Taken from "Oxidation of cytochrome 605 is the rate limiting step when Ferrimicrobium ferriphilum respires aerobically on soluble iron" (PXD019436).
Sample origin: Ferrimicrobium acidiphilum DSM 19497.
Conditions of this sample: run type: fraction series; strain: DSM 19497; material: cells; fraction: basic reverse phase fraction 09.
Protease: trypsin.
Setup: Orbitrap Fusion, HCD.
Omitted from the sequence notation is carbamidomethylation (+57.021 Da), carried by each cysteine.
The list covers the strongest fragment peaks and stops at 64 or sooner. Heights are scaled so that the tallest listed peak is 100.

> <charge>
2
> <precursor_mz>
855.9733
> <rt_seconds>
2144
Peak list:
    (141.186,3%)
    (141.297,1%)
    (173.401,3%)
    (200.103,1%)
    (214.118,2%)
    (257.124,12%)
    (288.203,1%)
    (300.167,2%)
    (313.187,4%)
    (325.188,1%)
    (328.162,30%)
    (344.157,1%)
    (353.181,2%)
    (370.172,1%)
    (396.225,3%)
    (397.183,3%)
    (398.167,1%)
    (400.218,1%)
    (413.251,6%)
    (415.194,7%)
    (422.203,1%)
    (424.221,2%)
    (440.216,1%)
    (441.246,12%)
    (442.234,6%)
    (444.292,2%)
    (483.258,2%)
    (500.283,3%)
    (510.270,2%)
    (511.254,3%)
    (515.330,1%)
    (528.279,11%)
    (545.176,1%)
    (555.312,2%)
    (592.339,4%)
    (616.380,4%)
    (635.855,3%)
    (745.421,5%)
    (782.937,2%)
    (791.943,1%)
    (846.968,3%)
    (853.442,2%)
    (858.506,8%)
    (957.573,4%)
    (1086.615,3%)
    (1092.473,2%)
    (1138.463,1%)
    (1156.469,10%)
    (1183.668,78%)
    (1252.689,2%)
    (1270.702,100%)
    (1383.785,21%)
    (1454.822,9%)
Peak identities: 288.20 -> y2 +IR | 444.29 -> y4 +GV | 515.33 -> y5 +A | 616.38 -> y6 +T | 745.42 -> y7 +E | 858.51 -> y8 +L | 957.57 -> y9 +V | 1086.62 -> y10 +E | 1183.67 -> y11 +P | 592.34 -> y11(2+) | 1270.70 -> y12 +S | 635.86 -> y12(2+) | 1383.79 -> y13 +I | 1454.82 -> y14 +A | 791.94 -> y15(2+) +Q | 257.12 -> b3 +GAQ | 328.16 -> b4 +A | 441.25 -> b5 +I | 528.28 -> b6 +S | 853.44 -> b9 +PEV | 1252.69 -> y12-18 | 782.94 -> y15-18(2+) | 424.22 -> b5-17 | 510.27 -> b6-18 | 511.25 -> b6-17 | 300.17 -> a4 | 413.25 -> a5 | 500.28 -> a6 | 846.97 -> precursor-18(2+) | 200.10 -> int(AQ) | 313.19 -> int(QAI) | 400.22 -> int(QAIS)
Likeliest peptide: GAQAISPEVLETAGVIR
Certainty: near certain
Mods: none; Formula: C74H127N21O25; Precursor mass error: +0.5 ppm; Matched intensity: 86%; Bond coverage: 13 of 16; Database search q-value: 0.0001; Protein match: Large ribosomal subunit protein uL15 (rplO, A0A0D8FX62); Position in protein: 89-105; Organism: Ferrimicrobium acidiphilum; Precursor neutral mass: 1709.932 Da; Order taken from the database: G1-A2, G14-V15, I16-R17